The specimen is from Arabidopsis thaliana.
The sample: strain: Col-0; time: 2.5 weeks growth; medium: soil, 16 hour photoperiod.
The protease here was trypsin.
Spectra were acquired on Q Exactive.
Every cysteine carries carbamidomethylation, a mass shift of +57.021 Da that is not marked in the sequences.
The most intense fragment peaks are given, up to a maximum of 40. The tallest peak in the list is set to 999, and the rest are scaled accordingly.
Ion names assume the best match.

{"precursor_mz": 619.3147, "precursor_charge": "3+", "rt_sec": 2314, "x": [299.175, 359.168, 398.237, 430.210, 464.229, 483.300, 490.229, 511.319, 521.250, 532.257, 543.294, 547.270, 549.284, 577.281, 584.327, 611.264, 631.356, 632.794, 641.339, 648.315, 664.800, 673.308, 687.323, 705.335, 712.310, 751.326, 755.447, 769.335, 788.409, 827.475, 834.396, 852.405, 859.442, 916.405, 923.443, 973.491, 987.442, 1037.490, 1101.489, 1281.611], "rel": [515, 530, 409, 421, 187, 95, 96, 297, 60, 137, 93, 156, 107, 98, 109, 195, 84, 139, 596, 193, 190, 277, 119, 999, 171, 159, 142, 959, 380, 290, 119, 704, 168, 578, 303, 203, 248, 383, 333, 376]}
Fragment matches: y4 at 464.229 | y5 +M(ox) at 611.264 | y6 +T at 712.310 | y7 +G at 769.335 | y8 +F at 916.405 | y9 +A at 987.442 | y10 +N at 1101.489 | y12++ +PF at 673.308 | b3 +AQV at 299.175 | b4 +V at 398.237 | b5 +I at 511.319 | b7 +PF at 755.447 | y5-CH4SO at 547.270 | y6-CH4SO at 648.315 | y7-CH4SO at 705.335 | y7-H2O at 751.326 | y8-CH4SO at 852.405 | y9-CH4SO at 923.443 | y10-CH4SO at 1037.490 | y12-CH4SO at 1281.611 | y12-NH3++ at 664.800 | PFNA internal at 430.210 | PFNAF internal at 577.281
Leading candidate: AQVVIPFNAFGTM(ox)AM(ox)AR (99%)
Mods: oxidation on M13 and oxidation on M15; Molecular formula: C82H130N22O23S2; Calculated monoisotopic mass: 1854.9121 Da; Intensity explained: 71%; Measured neutral mass: 1854.922 Da; Residues the ladder does not order: A1-V3, P6-F7, A14-R17